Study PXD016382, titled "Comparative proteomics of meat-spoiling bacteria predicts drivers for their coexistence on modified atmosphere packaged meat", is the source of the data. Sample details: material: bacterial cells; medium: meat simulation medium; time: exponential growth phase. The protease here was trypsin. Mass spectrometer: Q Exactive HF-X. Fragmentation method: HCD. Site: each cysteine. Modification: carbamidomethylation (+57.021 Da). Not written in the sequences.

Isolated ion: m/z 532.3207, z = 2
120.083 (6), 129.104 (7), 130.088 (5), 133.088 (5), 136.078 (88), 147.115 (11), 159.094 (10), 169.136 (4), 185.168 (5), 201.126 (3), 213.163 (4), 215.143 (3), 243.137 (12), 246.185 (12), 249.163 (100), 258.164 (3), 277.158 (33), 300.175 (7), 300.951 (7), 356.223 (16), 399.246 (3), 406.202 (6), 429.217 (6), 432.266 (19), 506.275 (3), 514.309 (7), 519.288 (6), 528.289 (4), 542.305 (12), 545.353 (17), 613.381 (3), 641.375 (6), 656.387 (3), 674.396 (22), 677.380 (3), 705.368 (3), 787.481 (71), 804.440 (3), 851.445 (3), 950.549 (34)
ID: IYLELWVK (firm)
Chemical formula: C54H82N10O12
Mass error: +14.5 ppm
Share of listed intensity explained: 88%
Precursor neutral mass: 1062.627 Da
Annotation: 147.115 (y1); 246.185 (y2); 432.266 (y3); 545.353 (y4); 674.396 (y5); 787.481 (y6); 950.549 (y7); 277.158 (b2); 519.288 (b4); 129.104 (y1-18); 130.088 (y1-17); 656.387 (y5-18); 249.163 (a2); 215.143 (int(LE-28)); 243.137 (int(LE)); 300.175 (int(LW)); 356.223 (int(LEL)); 399.246 (int(LWV)); 406.202 (int(YLE)); 429.217 (int(ELW)); 528.289 (int(ELWV)); 542.305 (int(LELW)); 136.078 (imm. Y); 159.094 (imm. W)